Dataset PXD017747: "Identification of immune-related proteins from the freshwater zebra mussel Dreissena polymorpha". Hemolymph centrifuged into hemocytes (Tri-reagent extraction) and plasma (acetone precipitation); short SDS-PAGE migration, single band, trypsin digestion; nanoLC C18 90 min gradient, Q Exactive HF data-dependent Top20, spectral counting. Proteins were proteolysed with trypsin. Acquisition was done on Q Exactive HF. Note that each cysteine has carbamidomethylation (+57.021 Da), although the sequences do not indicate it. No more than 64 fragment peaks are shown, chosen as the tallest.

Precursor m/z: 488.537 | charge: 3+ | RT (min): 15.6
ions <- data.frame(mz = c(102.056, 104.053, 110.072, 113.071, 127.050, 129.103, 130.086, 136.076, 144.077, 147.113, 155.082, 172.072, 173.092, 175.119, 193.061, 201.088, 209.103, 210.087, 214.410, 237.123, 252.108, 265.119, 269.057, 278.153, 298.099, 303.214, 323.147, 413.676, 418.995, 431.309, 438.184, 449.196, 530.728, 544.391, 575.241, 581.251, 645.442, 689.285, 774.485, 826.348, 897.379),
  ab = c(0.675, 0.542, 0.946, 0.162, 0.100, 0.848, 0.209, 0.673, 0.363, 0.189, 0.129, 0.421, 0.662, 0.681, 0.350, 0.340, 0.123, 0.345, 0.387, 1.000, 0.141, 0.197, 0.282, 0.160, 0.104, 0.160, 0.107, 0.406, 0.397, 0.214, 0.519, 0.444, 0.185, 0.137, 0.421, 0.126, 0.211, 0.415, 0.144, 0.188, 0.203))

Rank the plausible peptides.
NGMTYAHNHCMK (very strong, 99%)

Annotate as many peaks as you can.
104.053 imm M, 110.072 imm H, 129.103 y1-H2O, 130.086 y1-NH3, 136.076 imm Y, 144.077 a2, 147.113 y1, 172.072 b2, 209.103 int. AH, 237.123 int. TY-CO, 252.108 int. HN, 265.119 int. TY, 278.153 y2, 298.099 int. HC, 323.147 int. AHN, 413.676 y6 2+, 438.184 y3, 449.196 y7 2+, 530.728 y8 2+, 575.241 y4, 581.251 y9 2+, 689.285 y5, 826.348 y6, 897.379 y7

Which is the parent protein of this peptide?
Actin-modulator (DPMN_005511, A0A9D4MQI3), residues 390 to 401; the same sequence is also encoded elsewhere (other genes: 1).

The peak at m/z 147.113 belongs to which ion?
What appears at m/z 147.113 is y1, namely the last residue (K), charge 1+.

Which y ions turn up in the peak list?
y1, y2, y3, y4, y5, y6, y7, y8 and y9.

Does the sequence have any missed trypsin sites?
No site was missed.